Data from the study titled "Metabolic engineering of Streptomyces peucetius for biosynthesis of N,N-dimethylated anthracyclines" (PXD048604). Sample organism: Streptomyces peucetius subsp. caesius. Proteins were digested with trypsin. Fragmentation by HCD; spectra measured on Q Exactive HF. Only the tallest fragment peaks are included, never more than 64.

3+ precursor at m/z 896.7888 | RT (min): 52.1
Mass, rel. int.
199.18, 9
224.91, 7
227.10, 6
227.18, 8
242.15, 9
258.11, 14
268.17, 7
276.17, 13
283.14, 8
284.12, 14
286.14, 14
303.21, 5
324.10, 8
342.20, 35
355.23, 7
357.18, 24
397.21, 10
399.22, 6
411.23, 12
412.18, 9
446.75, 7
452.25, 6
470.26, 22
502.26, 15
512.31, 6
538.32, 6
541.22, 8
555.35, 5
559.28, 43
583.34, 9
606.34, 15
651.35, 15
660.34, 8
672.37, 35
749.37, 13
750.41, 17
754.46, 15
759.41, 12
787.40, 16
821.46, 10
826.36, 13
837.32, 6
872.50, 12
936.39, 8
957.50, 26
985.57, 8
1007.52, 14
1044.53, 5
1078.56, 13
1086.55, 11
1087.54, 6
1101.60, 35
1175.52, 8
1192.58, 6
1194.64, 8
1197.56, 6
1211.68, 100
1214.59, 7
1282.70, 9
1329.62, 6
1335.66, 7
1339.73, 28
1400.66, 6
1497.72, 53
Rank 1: APANPTVVAADAIPADQEGLDIGPETR
Reliability: near certain
PTMs: none; Elemental formula: C115H186N32O42; Monoisotopic mass: 2687.3402 Da; Error: +1.6 ppm; Share of listed intensity explained: 52%; Bonds covered: 16 of 26
Peak labels:
mz,ion
1497.72,y14
559.28,y5
672.37,y6
342.20,int(LDI)
957.50,y9
357.18,int(VAAD)
750.41,b8
787.40,y7
651.35,b7
502.26,y4
258.11,int(AAD)
286.14,int(GLD)
284.12,int(PAD)
1007.52,b11
749.37,y14++
1078.56,b12
276.17,y2
1086.55,y10
397.21,int(DAIP)
821.46,b9
412.18,int(PADQ)
242.15,int(VAA)
541.22,int(PADQE)
283.14,int(PAN)
1214.59,y11
268.17,int(IGP)
1329.62,y12
1197.56,y11-NH3
1400.66,y13
399.22,int(GLDI)